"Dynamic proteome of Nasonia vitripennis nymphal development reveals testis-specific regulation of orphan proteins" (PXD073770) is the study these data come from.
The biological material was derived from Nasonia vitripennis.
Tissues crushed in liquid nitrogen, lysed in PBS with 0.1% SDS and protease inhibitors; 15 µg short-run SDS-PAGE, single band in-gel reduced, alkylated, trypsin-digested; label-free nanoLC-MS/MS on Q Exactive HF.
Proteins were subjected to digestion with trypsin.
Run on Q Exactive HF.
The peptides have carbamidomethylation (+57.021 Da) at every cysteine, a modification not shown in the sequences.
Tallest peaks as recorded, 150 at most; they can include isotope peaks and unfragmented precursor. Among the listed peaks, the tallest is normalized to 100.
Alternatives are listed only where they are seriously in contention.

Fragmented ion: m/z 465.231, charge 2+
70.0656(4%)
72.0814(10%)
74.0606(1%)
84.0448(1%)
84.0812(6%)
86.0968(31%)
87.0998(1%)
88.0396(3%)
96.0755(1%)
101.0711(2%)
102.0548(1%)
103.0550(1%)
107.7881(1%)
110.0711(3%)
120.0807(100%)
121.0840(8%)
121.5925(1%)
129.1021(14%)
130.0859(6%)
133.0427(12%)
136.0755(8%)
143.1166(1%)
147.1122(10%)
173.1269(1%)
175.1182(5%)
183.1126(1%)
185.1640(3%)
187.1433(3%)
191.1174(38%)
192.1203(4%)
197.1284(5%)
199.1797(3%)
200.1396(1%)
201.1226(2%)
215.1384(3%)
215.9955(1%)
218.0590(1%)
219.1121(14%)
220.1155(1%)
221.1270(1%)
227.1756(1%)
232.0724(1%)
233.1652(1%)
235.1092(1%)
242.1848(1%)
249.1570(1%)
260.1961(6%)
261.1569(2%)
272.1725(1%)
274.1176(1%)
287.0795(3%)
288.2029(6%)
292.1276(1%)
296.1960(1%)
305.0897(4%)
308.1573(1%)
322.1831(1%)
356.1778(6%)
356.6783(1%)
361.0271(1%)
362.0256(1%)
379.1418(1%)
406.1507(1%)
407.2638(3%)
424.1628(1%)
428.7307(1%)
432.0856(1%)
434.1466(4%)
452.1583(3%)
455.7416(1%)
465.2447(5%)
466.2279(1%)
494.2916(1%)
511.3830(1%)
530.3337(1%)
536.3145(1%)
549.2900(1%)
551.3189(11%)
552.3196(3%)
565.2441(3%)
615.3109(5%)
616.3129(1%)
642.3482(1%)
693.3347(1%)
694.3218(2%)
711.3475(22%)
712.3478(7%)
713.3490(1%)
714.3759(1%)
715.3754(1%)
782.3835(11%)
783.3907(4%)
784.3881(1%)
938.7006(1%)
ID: FACGSFLK
Estimated confidence: 50%
Also possible: FACGSFIK 50%
Neutral mass: 928.447 Da
Fragment assignments for the leading candidate:
imm. K-NH3 84.0812
imm. L/I 86.0968
imm. L/I M+1 87.0998
imm. F 120.0807
imm. F M+1 121.0840
y1-H2O 129.1021
y1-NH3 130.0859
imm. C(cam) 133.0427
y1 147.1122
a2 191.1174
a2 M+1 192.1203
internal CG 218.0590
b2 219.1121
b2 M+1 220.1155
internal AC 232.0724
internal FL-CO 233.1652
internal SF 235.1092
y2-H2O 242.1848
y2 260.1961
internal FL 261.1569
internal GSF-H2O 274.1176
internal CGS-H2O 287.0795
internal GSF 292.1276
internal CGS 305.0897
y6(2+) 356.1778
y6(2+) M+1 356.6783
b3 379.1418
y3 407.2638
internal CGSF 452.1583
y4 494.2916
y5 551.3189
y5 M+1 552.3196
y6-H2O 693.3347
y6-NH3 694.3218
y6 711.3475
y6 M+1 712.3478
y6 M+2 713.3490
y7 782.3835
y7 M+1 783.3907
y7 M+2 784.3881